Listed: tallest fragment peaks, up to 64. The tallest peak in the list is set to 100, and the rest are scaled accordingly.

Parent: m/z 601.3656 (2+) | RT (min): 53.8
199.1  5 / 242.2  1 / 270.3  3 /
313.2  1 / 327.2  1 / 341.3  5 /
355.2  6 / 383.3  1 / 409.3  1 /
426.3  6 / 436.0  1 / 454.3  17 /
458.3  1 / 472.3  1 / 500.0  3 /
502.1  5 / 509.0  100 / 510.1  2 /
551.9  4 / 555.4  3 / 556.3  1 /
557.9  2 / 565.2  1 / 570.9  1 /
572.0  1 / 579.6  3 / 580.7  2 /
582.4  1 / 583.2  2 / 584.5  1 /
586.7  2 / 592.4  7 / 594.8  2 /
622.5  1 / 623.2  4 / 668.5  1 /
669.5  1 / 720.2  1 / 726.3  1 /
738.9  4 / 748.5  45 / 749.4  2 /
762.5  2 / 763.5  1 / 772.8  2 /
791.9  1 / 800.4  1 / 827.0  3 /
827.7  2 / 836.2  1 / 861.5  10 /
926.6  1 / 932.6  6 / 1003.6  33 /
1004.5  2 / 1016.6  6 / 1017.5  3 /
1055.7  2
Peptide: VVAALPVYLEK
Match probability: 99%
Elemental formula: C58H96N12O15 | Calculated monoisotopic mass: 1200.7118 Da | Bond coverage: 5 of 10 | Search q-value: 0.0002 | Source protein: DUF1641 domain-containing protein (BAE27_04930, A0A1E7YP67) | Location: 267-277 | Taxon: Acidithiobacillus caldus | Order taken from the database: P6-K11
Ion assignments: 199.1: b2; 270.3: b3; 341.3: b4; 426.3: a5; 454.3: b5; 551.9: y10^2+; 592.4: p-H2O^2+; 748.5: y6; 749.4: y6 isotope; 861.5: y7; 932.6: y8; 1003.6: y9; 1004.5: y9 isotope

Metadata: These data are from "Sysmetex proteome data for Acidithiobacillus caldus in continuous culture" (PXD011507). Species of origin: Acidithiobacillus caldus. Acetone-precipitated proteins dissolved in urea/thiourea, reduced with DTT, alkylated with iodoacetamide, digested with LysC then trypsin, desalted on STAGE tips; nano-LC with a 180 min gradient, Orbitrap MS/MS, positive mode, data-dependent acquisition. Experimental condition: strain: DSM 8584; genome: GCF_000175575.2; setting: axenic continuous culture, 38 °C; medium: Mackintosh basal salt medium with 5 mM potassium tetrathionate, pH 2.0. The sample was digested using trypsin. Run on LTQ Orbitrap Elite, fragmented with CID. Low-resolution MS/MS; allow 0.5 m/z on fragment masses.